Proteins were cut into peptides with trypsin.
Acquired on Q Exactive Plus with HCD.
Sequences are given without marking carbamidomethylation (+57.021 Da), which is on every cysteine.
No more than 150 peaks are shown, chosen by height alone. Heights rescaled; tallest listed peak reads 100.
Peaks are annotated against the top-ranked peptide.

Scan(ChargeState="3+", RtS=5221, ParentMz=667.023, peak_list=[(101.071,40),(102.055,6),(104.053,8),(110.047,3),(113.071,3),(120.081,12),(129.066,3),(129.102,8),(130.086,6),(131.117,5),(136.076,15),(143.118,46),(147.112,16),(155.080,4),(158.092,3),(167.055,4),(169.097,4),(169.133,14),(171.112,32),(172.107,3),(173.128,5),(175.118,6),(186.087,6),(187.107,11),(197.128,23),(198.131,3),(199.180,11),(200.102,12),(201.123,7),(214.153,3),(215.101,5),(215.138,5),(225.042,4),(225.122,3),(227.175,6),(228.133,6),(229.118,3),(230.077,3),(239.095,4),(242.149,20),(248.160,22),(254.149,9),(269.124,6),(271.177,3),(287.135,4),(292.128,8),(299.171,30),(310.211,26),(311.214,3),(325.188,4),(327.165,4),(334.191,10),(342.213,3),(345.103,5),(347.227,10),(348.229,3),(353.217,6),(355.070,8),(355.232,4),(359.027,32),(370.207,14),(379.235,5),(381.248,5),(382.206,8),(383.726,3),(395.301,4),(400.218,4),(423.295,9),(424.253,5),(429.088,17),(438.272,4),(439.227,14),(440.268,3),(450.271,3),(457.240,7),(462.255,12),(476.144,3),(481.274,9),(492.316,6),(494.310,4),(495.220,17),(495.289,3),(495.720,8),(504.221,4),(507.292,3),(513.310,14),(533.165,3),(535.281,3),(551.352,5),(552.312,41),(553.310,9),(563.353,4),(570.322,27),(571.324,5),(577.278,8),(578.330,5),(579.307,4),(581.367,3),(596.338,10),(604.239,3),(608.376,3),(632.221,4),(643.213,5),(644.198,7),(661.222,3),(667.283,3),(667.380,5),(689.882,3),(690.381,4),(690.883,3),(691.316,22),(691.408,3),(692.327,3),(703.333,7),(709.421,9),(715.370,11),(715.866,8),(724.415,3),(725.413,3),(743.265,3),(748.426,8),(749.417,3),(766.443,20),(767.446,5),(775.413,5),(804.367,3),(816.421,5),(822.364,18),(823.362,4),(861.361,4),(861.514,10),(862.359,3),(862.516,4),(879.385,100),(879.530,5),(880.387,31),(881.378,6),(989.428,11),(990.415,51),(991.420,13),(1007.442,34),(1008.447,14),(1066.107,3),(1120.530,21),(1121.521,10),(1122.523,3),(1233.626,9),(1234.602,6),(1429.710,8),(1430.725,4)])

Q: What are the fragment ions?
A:
147.11 → y1 +K
248.16 → y2 +T
347.23 → y3 +V
462.26 → y4 +D
577.28 → y5 +D
691.32 → y6 +N
822.36 → y7 +M
879.39 → y8 +G
1007.44 → y9 +Q
504.22 → y9(2+)
1120.53 → y10 +I
1233.63 → y11 +L
1429.71 → y13 +PV
715.37 → y13(2+)
171.11 → b2 +AV
299.17 → b3 +Q
370.21 → b4 +A
457.24 → b5 +S
570.32 → b6 +L
766.44 → b8 +PV
879.53 → b9 +L
129.10 → y1-18
130.09 → y1-17
861.36 → y8-18
989.43 → y9-18
990.42 → y9-17
495.22 → y9-18(2+)
439.23 → b5-18
552.31 → b6-18
748.43 → b8-18
749.42 → b8-17
861.51 → b9-18
143.12 → a2
271.18 → a3
342.21 → a4
158.09 → internal QG-28
169.13 → internal PV-28
172.11 → internal QA-28
173.13 → internal SL-28
186.09 → internal QG
187.11 → internal DV-28
197.13 → internal PV
199.18 → internal LI-28
200.10 → internal QA
201.12 → internal SL
214.15 → internal IQ-28
215.10 → internal DV
227.18 → internal LI
228.13 → internal VQ
230.08 → internal ND
242.15 → internal IQ
269.12 → internal QAS-18
287.14 → internal QAS
310.21 → internal LPV
345.10 → internal NDD
355.23 → internal LIQ
400.22 → internal QASL
423.30 → internal LPVL
476.14 → internal MNDD
551.35 → internal PVLIQ
608.38 → internal PVLIQG
101.07 → immonium Q
104.05 → immonium M
198.13 → internal PV 13C
311.21 → internal LPV 13C
348.23 → y3 13C
495.72 → y9-18(2+) 13C
553.31 → b6-18 13C
571.32 → b6 13C
715.87 → y13(2+) 13C
767.45 → b8 13C
823.36 → y7 13C
862.36 → y8-18 13C
862.52 → b9-18 13C
880.39 → y8 13C
991.42 → y9-17 13C
1008.45 → y9 13C
1430.73 → y13 13C

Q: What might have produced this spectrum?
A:
  AVQASLPVLIQGMNDDVTK (near certain, 99%)

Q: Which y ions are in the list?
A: y1, y2, y3, y4, y5, y6, y7, y8, y9, y10, y11 and y13.